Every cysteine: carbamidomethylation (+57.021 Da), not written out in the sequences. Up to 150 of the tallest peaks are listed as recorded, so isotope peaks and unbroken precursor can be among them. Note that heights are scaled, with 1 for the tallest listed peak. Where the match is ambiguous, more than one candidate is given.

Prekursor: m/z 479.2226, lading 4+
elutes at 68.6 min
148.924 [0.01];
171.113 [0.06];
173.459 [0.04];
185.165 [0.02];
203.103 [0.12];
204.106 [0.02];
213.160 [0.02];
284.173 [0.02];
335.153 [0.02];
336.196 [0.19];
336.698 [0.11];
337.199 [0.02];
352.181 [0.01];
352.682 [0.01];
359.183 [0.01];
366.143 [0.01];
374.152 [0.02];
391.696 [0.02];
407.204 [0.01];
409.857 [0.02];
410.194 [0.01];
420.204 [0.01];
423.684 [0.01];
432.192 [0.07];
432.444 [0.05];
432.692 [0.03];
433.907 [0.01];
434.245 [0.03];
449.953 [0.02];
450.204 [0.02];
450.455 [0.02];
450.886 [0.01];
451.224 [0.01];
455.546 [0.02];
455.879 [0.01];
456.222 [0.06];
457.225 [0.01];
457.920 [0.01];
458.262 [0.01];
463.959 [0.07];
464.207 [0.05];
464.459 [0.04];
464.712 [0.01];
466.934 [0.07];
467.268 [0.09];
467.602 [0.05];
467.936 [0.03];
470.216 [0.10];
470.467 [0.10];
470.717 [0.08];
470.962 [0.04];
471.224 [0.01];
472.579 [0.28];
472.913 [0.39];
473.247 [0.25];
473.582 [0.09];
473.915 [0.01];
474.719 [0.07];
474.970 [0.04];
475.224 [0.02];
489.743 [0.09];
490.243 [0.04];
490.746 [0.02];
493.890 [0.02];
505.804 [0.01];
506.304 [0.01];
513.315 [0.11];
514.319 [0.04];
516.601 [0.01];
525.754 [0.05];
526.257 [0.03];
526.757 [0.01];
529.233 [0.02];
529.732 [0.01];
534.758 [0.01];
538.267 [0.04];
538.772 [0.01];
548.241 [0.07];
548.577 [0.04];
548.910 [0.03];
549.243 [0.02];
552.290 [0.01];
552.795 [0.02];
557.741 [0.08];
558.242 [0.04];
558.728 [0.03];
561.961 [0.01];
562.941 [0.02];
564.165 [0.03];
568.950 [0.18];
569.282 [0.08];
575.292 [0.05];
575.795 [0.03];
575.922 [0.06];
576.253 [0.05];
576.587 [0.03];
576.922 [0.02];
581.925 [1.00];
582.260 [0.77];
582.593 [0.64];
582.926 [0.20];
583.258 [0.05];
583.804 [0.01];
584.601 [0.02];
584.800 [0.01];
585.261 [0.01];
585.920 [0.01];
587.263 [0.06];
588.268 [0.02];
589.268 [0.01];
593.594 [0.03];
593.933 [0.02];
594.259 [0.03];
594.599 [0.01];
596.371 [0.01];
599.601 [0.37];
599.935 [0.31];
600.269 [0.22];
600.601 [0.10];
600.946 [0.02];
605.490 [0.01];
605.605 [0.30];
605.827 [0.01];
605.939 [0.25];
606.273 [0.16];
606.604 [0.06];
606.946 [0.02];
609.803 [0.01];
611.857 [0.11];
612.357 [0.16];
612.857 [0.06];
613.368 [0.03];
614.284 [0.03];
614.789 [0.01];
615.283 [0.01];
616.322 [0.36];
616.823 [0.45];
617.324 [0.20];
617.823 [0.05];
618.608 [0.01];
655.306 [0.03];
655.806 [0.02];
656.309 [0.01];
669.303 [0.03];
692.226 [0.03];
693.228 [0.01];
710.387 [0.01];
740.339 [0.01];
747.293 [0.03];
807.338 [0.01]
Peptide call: VATYDHIGPNVCMGDHK 99%
Formula: C81H124N24O26S2; Theoretical neutral mass: 1912.8560 Da; Mass error: +2.8 ppm; Matched intensity: 42%; Bonds covered: 13 of 16; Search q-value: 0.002; Source protein: Inositol polyphosphate-5-phosphatase A (Inpp5a, Q7TNC9); Location: 370-386; Neutral mass: 1912.861 Da; Residues the ladder does not order: P9-N10, G14-D15, H16-K17
Fragment assignments: 171.113 = b2, 284.173 = y2, 335.153 = b6-H2O^2, 374.152 = y6^2, 391.696 = b7-H2O^2, 409.857 = y11^3, 410.194 = y11^3 iso1, 420.204 = b8-H2O^2, 423.684 = y7^2, 455.546 = y12^3, 455.879 = y12^3 iso1, 456.222 = y4, 457.225 = y4 iso1, 474.719 = precursor-H2O^4, 474.970 = precursor-NH3^4, 475.224 = precursor-NH3^4 iso1, 493.890 = y13^3, 525.754 = b10-H2O^2, 526.257 = b10-H2O^2 iso1, 526.757 = b10-H2O^2 iso2, 529.233 = y9^2, 529.732 = y9^2 iso1, 534.758 = b10^2, 548.241 = y14^3, 548.577 = y14^3 iso1, 548.910 = y14^3 iso2, 549.243 = y14^3 iso3, 557.741 = y10^2, 558.242 = y10^2 iso1, 575.292 = b11-H2O^2, 575.795 = b11-H2O^2 iso1, 581.925 = y15^3, 582.260 = y15^3 iso1, 582.593 = y15^3 iso2, 582.926 = y15^3 iso3, 587.263 = y5, 588.268 = y5 iso1, 589.268 = y5 iso2, 605.605 = y16^3, 605.939 = y16^3 iso1, 606.273 = y16^3 iso2, 606.604 = y16^3 iso3, 614.284 = y11^2, 614.789 = y11^2 iso1, 655.306 = b12-H2O^2, 655.806 = b12-H2O^2 iso1, 656.309 = b12-H2O^2 iso2, 669.303 = b6-H2O, 747.293 = y6, 807.338 = b15-NH3^2

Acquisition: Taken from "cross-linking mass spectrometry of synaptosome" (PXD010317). Organism(s): Mus musculus. Synaptosomes/microsomes isolated by sucrose-gradient centrifugation, cross-linked with 1 mM DSSO, reduced, alkylated, Lys-C/trypsin digested, SCX fractionated; C18 reversed-phase LC on Orbitrap with CID-MS2-MS3-ETD-MS2 acquisition. The sample: run type: fraction series; strain: C57BL/6; material: cerebellum; extract: synaptosome fraction; treatment: DSSO cross-linking; fraction: SCX fraction 18. Protease for the digest: trypsin. These are CID spectra acquired on LTQ Orbitrap Elite.